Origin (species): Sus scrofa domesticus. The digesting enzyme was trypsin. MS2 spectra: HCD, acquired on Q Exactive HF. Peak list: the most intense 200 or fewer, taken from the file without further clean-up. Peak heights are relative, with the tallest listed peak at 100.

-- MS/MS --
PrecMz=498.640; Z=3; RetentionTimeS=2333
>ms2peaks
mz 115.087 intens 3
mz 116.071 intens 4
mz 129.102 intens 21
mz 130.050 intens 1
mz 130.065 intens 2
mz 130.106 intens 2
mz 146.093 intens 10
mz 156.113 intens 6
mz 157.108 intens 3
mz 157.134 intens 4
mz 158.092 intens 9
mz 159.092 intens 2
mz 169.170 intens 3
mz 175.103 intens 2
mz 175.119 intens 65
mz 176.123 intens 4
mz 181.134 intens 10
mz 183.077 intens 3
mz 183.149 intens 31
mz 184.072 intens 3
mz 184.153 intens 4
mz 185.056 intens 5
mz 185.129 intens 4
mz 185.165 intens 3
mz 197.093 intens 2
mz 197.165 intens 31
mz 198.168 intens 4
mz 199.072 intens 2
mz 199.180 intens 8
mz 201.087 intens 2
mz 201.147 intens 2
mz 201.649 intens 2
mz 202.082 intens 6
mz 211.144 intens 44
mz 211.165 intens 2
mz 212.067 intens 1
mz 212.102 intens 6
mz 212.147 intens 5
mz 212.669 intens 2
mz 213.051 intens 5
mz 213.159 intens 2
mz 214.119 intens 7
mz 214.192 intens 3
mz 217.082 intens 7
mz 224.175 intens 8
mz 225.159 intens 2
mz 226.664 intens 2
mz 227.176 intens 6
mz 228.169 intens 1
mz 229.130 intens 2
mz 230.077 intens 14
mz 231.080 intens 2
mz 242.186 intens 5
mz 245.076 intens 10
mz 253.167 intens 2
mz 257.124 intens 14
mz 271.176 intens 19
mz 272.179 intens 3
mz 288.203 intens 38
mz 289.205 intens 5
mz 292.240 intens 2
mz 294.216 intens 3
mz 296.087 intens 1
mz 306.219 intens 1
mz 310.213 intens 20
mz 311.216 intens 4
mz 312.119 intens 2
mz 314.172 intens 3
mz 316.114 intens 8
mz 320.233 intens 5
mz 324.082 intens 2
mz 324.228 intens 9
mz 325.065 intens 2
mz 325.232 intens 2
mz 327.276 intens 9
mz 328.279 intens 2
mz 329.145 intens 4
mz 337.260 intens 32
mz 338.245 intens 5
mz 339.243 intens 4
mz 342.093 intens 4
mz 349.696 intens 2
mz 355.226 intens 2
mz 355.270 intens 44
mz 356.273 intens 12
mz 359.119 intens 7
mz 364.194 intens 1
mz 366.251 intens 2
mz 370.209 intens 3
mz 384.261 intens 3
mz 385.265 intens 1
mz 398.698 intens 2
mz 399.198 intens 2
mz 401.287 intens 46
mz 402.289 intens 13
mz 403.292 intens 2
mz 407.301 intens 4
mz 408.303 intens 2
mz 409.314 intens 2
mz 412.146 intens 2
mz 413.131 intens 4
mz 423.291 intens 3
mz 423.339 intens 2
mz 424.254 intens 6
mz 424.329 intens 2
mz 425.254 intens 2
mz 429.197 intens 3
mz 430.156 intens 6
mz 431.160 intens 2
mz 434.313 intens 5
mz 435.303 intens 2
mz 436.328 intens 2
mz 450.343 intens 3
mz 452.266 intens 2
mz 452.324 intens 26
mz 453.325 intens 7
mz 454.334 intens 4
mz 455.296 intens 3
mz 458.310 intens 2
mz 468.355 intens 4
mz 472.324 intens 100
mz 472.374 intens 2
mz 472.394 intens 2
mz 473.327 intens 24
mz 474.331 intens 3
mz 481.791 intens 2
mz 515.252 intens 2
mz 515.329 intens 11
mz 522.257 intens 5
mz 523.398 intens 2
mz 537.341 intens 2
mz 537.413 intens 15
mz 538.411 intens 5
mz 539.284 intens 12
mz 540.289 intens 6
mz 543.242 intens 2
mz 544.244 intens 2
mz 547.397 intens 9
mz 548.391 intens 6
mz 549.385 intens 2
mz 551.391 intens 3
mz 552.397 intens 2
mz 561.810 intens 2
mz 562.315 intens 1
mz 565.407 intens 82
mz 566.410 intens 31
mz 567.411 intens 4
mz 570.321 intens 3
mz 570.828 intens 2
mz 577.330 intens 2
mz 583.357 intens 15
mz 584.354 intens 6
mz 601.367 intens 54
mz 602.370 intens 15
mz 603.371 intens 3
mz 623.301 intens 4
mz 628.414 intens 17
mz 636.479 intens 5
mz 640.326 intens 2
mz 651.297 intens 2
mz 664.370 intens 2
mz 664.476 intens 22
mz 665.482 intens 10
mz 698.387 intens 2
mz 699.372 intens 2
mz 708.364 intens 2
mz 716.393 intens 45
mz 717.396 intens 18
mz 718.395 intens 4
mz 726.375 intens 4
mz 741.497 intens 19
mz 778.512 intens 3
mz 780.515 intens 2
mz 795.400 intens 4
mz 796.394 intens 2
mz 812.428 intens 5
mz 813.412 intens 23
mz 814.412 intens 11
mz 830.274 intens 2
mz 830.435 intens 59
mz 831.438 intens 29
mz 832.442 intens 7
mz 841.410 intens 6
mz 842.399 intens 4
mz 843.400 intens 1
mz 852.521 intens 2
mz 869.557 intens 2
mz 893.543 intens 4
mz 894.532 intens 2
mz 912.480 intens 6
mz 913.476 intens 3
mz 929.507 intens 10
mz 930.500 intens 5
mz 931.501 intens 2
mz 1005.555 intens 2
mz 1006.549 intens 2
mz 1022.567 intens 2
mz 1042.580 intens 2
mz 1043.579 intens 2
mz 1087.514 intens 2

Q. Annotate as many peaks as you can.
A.
| m/z | ion |
|---|---|
| 157.108 | y1-H2O |
| 157.134 | internal AL-CO |
| 158.092 | y1-NH3 |
| 175.119 | y1 |
| 176.123 | y1+i |
| 183.077 | internal EA-H2O |
| 183.149 | internal LP-CO |
| 184.153 | internal LP-CO+i |
| 185.129 | internal AL |
| 185.165 | internal LV-CO |
| 199.180 | internal LL-CO |
| 201.087 | internal EA |
| 201.147 | y3^2 |
| 202.082 | internal ND-CO |
| 211.144 | internal LP |
| 213.159 | internal LV |
| 214.119 | internal VN |
| 214.192 | a2 |
| 217.082 | internal DE-CO |
| 224.175 | b2-H2O |
| 225.159 | b2-NH3 |
| 226.664 | b4^2 |
| 227.176 | internal LL |
| 230.077 | internal ND |
| 231.080 | internal ND+i |
| 242.186 | b2 |
| 245.076 | internal DE |
| 271.176 | y2-NH3 |
| 272.179 | y2-NH3+i |
| 288.203 | y2 |
| 289.205 | y2+i |
| 310.213 | internal PLV |
| 311.216 | internal PLV+i |
| 314.172 | internal EAL |
| 316.114 | internal DEA |
| 324.228 | b6-NH3^2 |
| 327.276 | a3 |
| 328.279 | a3+i |
| 329.145 | internal VND |
| 337.260 | b3-H2O |
| 338.245 | b3-NH3 |
| 349.696 | y6-H2O^2 |
| 355.270 | b3 |
| 356.273 | b3+i |
| 359.119 | internal NDE |
| 384.261 | y3-NH3 |
| 385.265 | y3-NH3+i |
| 401.287 | y3 |
| 402.289 | y3+i |
| 403.292 | y3+2i |
| 424.254 | internal PLVN |
| 424.329 | a4 |
| 425.254 | internal PLVN+i |
| 429.197 | internal DEAL |
| 430.156 | internal NDEA |
| 431.160 | internal NDEA+i |
| 434.313 | b4-H2O |
| 452.324 | b4 |
| 453.325 | b4+i |
| 455.296 | y4-NH3 |
| 472.324 | y4 |
| 473.327 | y4+i |
| 474.331 | y4+2i |
| 537.413 | a5 |
| 538.411 | a5+i |
| 539.284 | internal PLVND |
| 540.289 | internal PLVND+i |
| 547.397 | b5-H2O |
| 561.810 | y10-NH3^2 |
| 562.315 | y10-NH3^2+i |
| 565.407 | b5 |
| 566.410 | b5+i |
| 567.411 | b5+2i |
| 570.321 | y10^2 |
| 570.828 | y10^2+i |
| 583.357 | y5-H2O |
| 601.367 | y5 |
| 602.370 | y5+i |
| 603.371 | y5+2i |
| 636.479 | a6 |
| 664.476 | b6 |
| 665.482 | b6+i |
| 698.387 | y6-H2O |
| 699.372 | y6-NH3 |
| 716.393 | y6 |
| 717.396 | y6+i |
| 718.395 | y6+2i |
| 778.512 | b7 |
| 812.428 | y7-H2O |
| 813.412 | y7-NH3 |
| 814.412 | y7-NH3+i |
| 830.435 | y7 |
| 831.438 | y7+i |
| 832.442 | y7+2i |
| 893.543 | b8 |
| 912.480 | y8-NH3 |
| 913.476 | y8-NH3+i |
| 929.507 | y8 |
| 1005.555 | b9-NH3 |
| 1042.580 | y9 |
| 1043.579 | y9+i |

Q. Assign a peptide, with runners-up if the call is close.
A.
#1 KLLPLVNDEALIR, 99%

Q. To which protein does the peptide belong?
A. Alpha-1,4 glucan phosphorylase (PYGB, A0A5G2QWP3), residues 526 to 538 (other genes whose proteins hold it: 12).

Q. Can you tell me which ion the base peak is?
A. You are looking at y4 at m/z 472.324, which corresponds to the last 4 residues (ALIR), charge 1+.

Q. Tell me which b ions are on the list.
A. b2, b3, b4, b5, b6, b7 and b8.